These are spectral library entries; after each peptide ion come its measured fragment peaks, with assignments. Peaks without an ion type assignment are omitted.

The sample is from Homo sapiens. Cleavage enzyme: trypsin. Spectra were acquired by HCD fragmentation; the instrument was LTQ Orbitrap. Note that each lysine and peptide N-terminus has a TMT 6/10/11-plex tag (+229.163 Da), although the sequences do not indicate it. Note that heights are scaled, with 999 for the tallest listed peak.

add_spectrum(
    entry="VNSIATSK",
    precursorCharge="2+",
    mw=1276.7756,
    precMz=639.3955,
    mass=[230.170, 635.393, 530.314, 301.244, 329.239, 376.276, 463.308, 949.551, 643.398, 564.355, 714.436, 443.282, 615.403, 502.319, 835.508, 815.483, 748.478, 617.382, 630.884, 415.287, 512.303, 902.511, 630.387, 625.390, 315.167, 202.082, 787.489, 932.527, 931.533, 297.156, 797.471, 884.500, 686.442, 817.499],
    ab=[999, 270, 267, 266, 226, 186, 182, 181, 179, 178, 174, 162, 135, 121, 92, 88, 79, 46, 39, 33, 32, 32, 30, 29, 27, 27, 20, 19, 18, 18, 16, 16, 14, 13],
    ann=["tag ion", "y4", "b3", "a1", "b1", "y1", "y2", "y7", "b4", "y3", "b5", "b2", "a4", "a3", "y6", "b6", "y5", "y4-H2O", "parent-NH3++", "a2", "b3-H2O", "b7", "parent-H2O++", "b4-H2O", "internal NSI", "internal NS", "a6", "y7-NH3", "y7-H2O", "internal NSI-H2O", "b6-H2O", "b7-H2O", "a5", "y6-H2O"]
)
Reliability: very high, 99%

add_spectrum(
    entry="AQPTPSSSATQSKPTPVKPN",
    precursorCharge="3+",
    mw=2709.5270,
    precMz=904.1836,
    mass=[230.170, 429.266, 301.208, 401.271, 627.367, 273.213, 981.594, 752.487, 865.979, 783.494, 230.114, 865.479, 554.386, 587.372, 455.318, 964.566, 599.371, 766.468, 1142.149, 199.108, 526.319, 985.516, 856.974, 811.455, 1133.133, 1141.648, 171.113, 1157.600],
    ab=[999, 528, 415, 165, 163, 144, 129, 127, 121, 116, 78, 73, 66, 61, 58, 56, 54, 49, 45, 38, 32, 27, 27, 26, 26, 26, 25, 24],
    ann=["tag ion", "b2", "b1", "a2", "b4", "a1", "y7", "internal PTPVK", "b13++ isotope", "y5", "y2", "b13++", "internal PVK", "y3", "internal KP", "y7-NH3", "a4", "y5-NH3", "y18++ isotope", "internal PT", "b3", "b8", "b13-NH3++", "b6", "y18-NH3++", "y18++", "internal PT-CO", "b10"]
)
Reliability: very high, 99%